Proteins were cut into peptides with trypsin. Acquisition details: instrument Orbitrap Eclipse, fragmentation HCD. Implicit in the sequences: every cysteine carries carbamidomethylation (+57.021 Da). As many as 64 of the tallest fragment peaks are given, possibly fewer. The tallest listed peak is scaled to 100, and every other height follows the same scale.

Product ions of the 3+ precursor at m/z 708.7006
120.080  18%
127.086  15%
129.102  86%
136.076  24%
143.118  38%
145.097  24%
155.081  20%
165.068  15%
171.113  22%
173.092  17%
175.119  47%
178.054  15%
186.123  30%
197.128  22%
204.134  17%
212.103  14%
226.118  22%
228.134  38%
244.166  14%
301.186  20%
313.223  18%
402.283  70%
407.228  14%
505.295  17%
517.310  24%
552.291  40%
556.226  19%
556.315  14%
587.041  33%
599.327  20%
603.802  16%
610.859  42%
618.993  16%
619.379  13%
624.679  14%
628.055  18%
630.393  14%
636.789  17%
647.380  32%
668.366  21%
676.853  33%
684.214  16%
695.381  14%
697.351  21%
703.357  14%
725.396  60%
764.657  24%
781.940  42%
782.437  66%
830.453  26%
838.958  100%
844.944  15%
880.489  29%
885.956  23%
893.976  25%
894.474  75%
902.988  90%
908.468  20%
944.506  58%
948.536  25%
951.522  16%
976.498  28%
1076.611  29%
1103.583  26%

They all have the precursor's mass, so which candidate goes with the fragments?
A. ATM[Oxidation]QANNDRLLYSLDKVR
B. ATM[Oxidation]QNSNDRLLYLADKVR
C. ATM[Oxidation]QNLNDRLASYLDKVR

ATM[Oxidation]QNLNDRLASYLDKVR, labeled C.

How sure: 0.99
Fragment matches:
m/z 838.958: y14^2+
m/z 902.988: y15^2+
m/z 894.474: y15-17^2+
m/z 402.283: y3
m/z 782.437: y13^2+ iso1
m/z 725.396: y12^2+
m/z 944.506: y16-64^2+
m/z 175.119: y1
m/z 610.859: y10^2+
m/z 781.940: y13^2+
m/z 228.134: NL internal
m/z 880.489: y7
m/z 976.498: y16^2+
m/z 893.976: y15-18^2+
m/z 136.076: immonium Y
m/z 517.310: y4
m/z 145.097: a2
m/z 155.081: b2-18
m/z 173.092: b2
m/z 951.522: y8
m/z 630.393: y5